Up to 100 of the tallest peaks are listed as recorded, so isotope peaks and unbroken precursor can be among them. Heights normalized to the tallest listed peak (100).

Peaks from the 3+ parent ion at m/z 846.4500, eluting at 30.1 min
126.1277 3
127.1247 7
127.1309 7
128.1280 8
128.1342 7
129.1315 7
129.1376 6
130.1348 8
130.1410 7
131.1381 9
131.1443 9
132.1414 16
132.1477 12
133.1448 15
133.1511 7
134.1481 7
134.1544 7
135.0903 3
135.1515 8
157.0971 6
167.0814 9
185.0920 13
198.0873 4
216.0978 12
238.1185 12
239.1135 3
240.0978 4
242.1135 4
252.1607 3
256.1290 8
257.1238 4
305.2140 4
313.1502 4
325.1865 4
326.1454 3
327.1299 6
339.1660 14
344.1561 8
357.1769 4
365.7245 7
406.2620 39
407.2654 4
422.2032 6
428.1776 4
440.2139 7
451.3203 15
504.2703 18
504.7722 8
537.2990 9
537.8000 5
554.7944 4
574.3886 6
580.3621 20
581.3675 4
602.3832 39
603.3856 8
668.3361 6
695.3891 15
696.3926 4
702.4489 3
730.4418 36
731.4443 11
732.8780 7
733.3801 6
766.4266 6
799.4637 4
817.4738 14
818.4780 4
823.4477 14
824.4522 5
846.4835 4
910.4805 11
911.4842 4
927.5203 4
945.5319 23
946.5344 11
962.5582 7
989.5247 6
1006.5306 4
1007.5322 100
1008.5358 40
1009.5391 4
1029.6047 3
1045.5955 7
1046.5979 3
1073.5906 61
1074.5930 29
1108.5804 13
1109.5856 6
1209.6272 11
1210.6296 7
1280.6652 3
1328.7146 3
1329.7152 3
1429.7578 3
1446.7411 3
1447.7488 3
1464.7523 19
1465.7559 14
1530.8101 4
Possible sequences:
  (tmtpro)-TPVQSQQPSATTPSGADEK(tmtpro) (confident)
PTMs: a TMTpro tag on the N-terminus and a TMTpro tag on K19
Formula: C95[13C]14H179N25[15N]4O39
Calculated mass: 2536.3266 Da
Explained intensity: 92%
Measured neutral mass: 2536.328 Da
Order taken from the database: P2-V3, P8-S9
Explained peaks: 451.32 [y1], 580.36 [y2], 695.39 [y3], 766.43 [y4], 823.45 [y5], 910.48 [y6], 1007.53 [y7], 504.27 [y7 2+], 1108.58 [y8], 554.79 [y8 2+], 1209.63 [y9], 1280.67 [y10], 1464.75 [y12], 732.88 [y12 2+], 406.26 [b1], 602.38 [b3], 730.44 [b4], 817.47 [b5], 945.53 [b6], 1073.59 [b7], 1328.71 [b10], 1429.76 [b11], 1530.81 [b12], 989.52 [y7-H2O], 1446.74 [y12-H2O], 799.46 [b5-H2O], 927.52 [b6-H2O], 574.39 [a3], 702.45 [a4], 1045.60 [a7], 157.10 [int. PS-CO], 167.08 [int. PS-H2O], 185.09 [int. PS], 198.09 [int. QS-H2O], 216.10 [int. QS], 238.12 [int. PSA-H2O], 242.11 [int. PSG], 256.13 [int. PSA], 257.12 [int. QQ], 313.15 [int. QPS], 325.19 [int. PVQ], 326.15 [int. QSQ-H2O], 344.16 [int. QSQ], 357.18 [int. PSAT], 428.18 [int. PSGAD], 668.34 [int. PVQSQQ], 305.21 [tag ion], 126.13 [reporter ion], 127.12 [reporter ion], 127.13 [reporter ion], 128.13 [reporter ion], 128.13 [reporter ion], 129.13 [reporter ion], 129.14 [reporter ion], 130.13 [reporter ion], 130.14 [reporter ion], 131.14 [reporter ion], 131.14 [reporter ion], 132.14 [reporter ion], 132.15 [reporter ion], 133.14 [reporter ion], 133.15 [reporter ion], 134.15 [reporter ion], 134.15 [reporter ion], 135.15 [reporter ion], 407.27 [b1 isotope], 504.77 [y7 2+ isotope], 581.37 [y2 isotope], 603.39 [b3 isotope], 696.39 [y3 isotope], 731.44 [b4 isotope], 733.38 [y12 2+ isotope], 818.48 [b5 isotope], 824.45 [y5 isotope], 911.48 [y6 isotope], 946.53 [b6 isotope], 1008.54 [y7 isotope], 1009.54 [y7 2nd isotope], 1046.60 [a7 isotope], 1074.59 [b7 isotope], 1109.59 [y8 isotope], 1210.63 [y9 isotope], 1329.72 [b10 isotope], 1447.75 [y12-H2O isotope], 1465.76 [y12 isotope]

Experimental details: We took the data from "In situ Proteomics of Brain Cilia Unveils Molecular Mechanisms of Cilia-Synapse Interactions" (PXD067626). The material is from Mus musculus. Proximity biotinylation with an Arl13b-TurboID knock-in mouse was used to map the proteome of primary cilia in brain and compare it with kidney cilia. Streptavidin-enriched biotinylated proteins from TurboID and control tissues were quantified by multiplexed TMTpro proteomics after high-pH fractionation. Sample details: extract: streptavidin-enriched biotinylated proteins; fraction: fraction 4. The peptides come from proteins digested with trypsin. Method used for fragmentation: HCD.